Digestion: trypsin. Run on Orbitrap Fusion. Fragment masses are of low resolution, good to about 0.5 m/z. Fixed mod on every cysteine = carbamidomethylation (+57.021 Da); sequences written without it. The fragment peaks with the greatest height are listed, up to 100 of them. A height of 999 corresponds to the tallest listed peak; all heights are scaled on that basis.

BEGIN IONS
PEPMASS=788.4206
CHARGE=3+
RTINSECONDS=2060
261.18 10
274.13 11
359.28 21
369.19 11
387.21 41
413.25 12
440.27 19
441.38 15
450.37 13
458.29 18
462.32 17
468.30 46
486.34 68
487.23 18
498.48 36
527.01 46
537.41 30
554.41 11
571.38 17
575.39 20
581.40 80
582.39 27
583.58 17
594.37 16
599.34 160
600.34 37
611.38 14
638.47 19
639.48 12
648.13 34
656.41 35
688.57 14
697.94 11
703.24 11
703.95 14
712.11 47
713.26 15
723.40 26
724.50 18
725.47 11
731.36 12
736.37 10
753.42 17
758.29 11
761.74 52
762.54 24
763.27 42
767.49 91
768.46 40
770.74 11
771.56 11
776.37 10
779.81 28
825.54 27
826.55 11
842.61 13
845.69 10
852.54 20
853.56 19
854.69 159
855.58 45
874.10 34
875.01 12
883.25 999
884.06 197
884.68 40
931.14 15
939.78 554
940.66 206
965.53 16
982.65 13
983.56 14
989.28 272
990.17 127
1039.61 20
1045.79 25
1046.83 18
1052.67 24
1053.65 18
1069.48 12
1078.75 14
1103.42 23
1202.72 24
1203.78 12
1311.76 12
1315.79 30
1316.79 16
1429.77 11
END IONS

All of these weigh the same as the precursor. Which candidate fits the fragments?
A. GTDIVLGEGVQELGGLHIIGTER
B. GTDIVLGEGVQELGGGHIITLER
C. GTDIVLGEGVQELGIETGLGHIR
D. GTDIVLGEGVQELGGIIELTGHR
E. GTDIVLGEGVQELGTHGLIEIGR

Choice A, GTDIVLGEGVQELGGLHIIGTER. In terms of matched b and y ions, the counts are 26 for A, 22 for B, 23 for C, 24 for D and 21 for E.

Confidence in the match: 0.99
Identified fragments: a4+ = 359.28, b5-H2O+ = 468.30, b5+ = 486.34, b5+ iso1 = 487.23, y9++ = 498.48, b6-H2O+ = 581.40, b6-H2O+ iso1 = 582.39, b6+ = 599.34, b6+ iso1 = 600.34, y13++ = 712.11, y14++ = 761.74, b8-H2O+ = 767.49, b8-H2O+ iso1 = 768.46, y7+ = 825.54, y7+ iso1 = 826.55, y16++ = 854.69, y17-H2O++ = 874.10, y17++ = 883.25, y18++ = 939.78, y19++ = 989.28, y20++ = 1045.79, y10+ = 1052.67, y10+ iso1 = 1053.65, y21++ = 1103.42